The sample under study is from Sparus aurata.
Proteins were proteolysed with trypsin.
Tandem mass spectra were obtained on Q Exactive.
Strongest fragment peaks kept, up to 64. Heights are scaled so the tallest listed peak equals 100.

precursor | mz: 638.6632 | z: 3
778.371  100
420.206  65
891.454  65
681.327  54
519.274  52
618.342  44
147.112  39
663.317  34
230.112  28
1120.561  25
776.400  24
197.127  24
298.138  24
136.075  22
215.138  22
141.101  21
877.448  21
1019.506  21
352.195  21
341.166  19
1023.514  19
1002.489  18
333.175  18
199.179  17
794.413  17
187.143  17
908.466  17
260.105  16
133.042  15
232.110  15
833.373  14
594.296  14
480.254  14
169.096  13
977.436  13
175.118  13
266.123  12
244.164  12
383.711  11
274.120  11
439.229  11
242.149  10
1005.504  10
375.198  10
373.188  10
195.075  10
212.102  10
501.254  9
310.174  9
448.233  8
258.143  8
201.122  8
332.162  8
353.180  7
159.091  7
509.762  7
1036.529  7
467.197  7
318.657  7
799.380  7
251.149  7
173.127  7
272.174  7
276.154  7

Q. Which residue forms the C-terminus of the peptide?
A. K, lysine.

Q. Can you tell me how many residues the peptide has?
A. The peptide is 17 residues long.

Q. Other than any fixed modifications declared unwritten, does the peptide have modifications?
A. Yes, the peptide is modified: carbamidomethylation on C11.

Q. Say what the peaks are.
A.
- y1, 147.112
- y2, 276.154
- y3, 333.175
- y4, 420.206
- y5, 519.274
- y6, 618.342
- y7, 778.371
- y8, 891.454
- y9, 1019.506
- y10, 1120.561
- b2, 215.138
- b3, 352.195
- b4, 480.254
- b5, 594.296
- b6, 681.327
- b6++, 341.166
- b7, 794.413
- b8++, 448.233
- b9, 1023.514
- y2-H2O, 258.143
- y9-NH3, 1002.489
- y9-H2O++, 501.254
- b2-H2O, 197.127
- b6-H2O, 663.317
- b6-H2O++, 332.162
- b7-H2O, 776.400
- b8-H2O, 877.448
- b8-H2O++, 439.229
- b9-H2O, 1005.504
- a2, 187.143
- internal SI-CO, 173.127
- internal SI, 201.122
- internal TQ-H2O, 212.102
- internal TQ, 230.112
- internal C(cam)V-CO, 232.110
- internal QL, 242.149
- internal LH, 251.149
- internal C(cam)V, 260.105
- internal HQ, 266.123
- internal LC(cam), 274.120
- internal LC(cam)V, 373.188
- internal HQNS, 467.197
- Imm-C(cam), 133.042

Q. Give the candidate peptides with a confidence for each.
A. TLHQNSITQLC(cam)VVSGEK (99%)

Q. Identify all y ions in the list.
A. y1, y2, y3, y4, y5, y6, y7, y8, y9 and y10.

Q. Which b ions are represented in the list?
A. b2, b3, b4, b5, b6, b7, b8 and b9.